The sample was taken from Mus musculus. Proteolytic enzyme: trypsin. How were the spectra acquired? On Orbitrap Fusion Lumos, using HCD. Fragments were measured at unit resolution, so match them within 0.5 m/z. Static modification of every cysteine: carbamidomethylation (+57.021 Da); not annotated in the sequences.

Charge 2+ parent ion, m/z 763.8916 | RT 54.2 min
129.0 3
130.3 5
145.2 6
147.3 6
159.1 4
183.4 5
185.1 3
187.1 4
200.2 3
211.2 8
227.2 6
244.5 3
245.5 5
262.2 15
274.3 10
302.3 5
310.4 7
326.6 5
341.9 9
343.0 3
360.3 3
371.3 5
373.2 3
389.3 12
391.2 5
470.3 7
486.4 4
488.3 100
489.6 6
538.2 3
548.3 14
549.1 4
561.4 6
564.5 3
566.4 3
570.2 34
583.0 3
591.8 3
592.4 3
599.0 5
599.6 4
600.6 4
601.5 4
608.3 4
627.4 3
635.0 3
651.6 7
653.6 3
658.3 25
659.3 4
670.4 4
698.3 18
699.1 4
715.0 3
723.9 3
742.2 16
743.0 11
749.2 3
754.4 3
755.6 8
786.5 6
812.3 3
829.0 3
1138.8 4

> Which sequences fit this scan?
SGEDPLVK[Carbamyl]GIPEDK
Certainty: highly likely
Other contenders: none

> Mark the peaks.
130.3 = y1-NH3; 145.2 = b2; 147.3 = y1; 262.2 = y2; 274.3 = b3; 371.3 = b4-H2O; 373.2 = y3-H2O; 389.3 = b4; 391.2 = y3; 470.3 = y4-H2O; 486.4 = b5; 488.3 = y4; 570.2 = y10++; 601.5 = y5; 658.3 = y6; 659.3 = y6 M+1; 698.3 = b7; 699.1 = b7 M+1; 1138.8 = y10

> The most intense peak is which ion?
The peak at m/z 488.3 is assigned to y4, which represents the last 4 residues (PEDK), charge 1+.

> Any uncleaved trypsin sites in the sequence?
None present.

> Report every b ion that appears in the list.
b2, b3, b4, b5 and b7.